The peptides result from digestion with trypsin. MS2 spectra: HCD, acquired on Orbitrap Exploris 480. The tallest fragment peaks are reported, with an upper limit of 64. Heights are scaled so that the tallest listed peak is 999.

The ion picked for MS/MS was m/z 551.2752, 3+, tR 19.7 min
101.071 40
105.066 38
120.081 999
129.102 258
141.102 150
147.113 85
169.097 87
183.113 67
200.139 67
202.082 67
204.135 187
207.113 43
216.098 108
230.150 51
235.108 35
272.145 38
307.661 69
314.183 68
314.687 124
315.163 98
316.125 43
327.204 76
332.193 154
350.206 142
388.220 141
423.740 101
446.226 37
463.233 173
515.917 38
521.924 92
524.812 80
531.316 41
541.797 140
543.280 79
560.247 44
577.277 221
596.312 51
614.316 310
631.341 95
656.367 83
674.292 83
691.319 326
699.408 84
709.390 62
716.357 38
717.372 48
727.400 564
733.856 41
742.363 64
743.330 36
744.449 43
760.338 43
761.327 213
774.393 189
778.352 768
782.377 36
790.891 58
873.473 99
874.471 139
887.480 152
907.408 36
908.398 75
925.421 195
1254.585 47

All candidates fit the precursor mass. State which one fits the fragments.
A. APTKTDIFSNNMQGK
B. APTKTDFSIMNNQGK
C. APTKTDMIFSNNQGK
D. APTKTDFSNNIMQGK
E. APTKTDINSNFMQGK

Which one? A, APTKTDIFSNNMQGK. Tally of matched b and y ions: 16 for A, 12 for B, 10 for C, 12 for D and 13 for E.

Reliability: high, 99%
Peak annotations: [(101.07, "imm Q"), (120.08, "imm F"), (129.10, "y1-H2O"), (141.10, "a2"), (147.11, "y1"), (169.10, "b2"), (202.08, "SN internal"), (204.14, "y2"), (207.11, "FS-CO internal"), (230.15, "TK internal"), (235.11, "FS internal"), (307.66, "b6^2"), (314.18, "y3-H2O"), (315.16, "y3-NH3"), (316.13, "SNN internal"), (327.20, "PTK internal"), (332.19, "y3"), (446.23, "TKTD internal"), (463.23, "y4"), (543.28, "PTKTD internal"), (560.25, "y5-NH3"), (577.28, "y5"), (614.32, "b6"), (656.37, "PTKTDI internal"), (674.29, "y6-NH3"), (691.32, "y6"), (699.41, "a7"), (709.39, "b7-H2O"), (727.40, "b7"), (733.86, "y13-NH3^2"), (742.36, "y13^2"), (760.34, "y7-H2O"), (761.33, "y7-NH3"), (778.35, "y7"), (782.38, "y14-NH3^2"), (790.89, "y14^2"), (874.47, "b8"), (907.41, "y8-H2O"), (908.40, "y8-NH3"), (925.42, "y8"), (1254.59, "y11")]